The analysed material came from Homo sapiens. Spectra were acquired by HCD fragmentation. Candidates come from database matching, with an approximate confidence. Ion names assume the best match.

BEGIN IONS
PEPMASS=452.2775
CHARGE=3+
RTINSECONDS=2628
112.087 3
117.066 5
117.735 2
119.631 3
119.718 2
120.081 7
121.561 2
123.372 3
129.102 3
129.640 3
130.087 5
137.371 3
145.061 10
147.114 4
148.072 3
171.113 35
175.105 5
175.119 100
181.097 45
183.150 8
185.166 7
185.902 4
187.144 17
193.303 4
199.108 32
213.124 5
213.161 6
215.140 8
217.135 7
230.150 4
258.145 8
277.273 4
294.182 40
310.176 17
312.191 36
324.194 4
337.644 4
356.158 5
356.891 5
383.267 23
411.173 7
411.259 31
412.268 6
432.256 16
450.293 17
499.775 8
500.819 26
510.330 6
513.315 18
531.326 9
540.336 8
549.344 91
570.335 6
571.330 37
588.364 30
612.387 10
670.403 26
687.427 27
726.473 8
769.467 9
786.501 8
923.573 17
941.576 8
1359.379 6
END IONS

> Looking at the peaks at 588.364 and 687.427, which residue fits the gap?
The gap equals 99.063 and corresponds to valine (V), which has a residue mass of 99.068.

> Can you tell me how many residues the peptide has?
Residues: 13.

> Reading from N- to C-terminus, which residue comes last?
Arginine, written R.

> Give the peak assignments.
112.087	immonium R-NH3
117.066	a2
145.061	b2
171.113	int. GI
175.119	y1
181.097	int. PT-H2O
185.166	int. LV-CO
187.144	int. TL-CO
199.108	int. PT
213.161	int. LV
215.140	int. TL
230.150	a3
258.145	b3
294.182	int. IPT-H2O
312.191	int. IPT
411.259	int. PTLV
450.293	y8^2
500.819	y9^2
510.330	int. PTLVV
540.336	y10-H2O^2
549.344	y10^2
571.330	y5-NH3
588.364	y5
670.403	y6-NH3
687.427	y6
769.467	y7-NH3
786.501	y7

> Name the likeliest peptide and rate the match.
SGIPTLVVGSLRR
Certainty: 99%

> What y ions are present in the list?
y1, y5, y6, y7, y8, y9 and y10.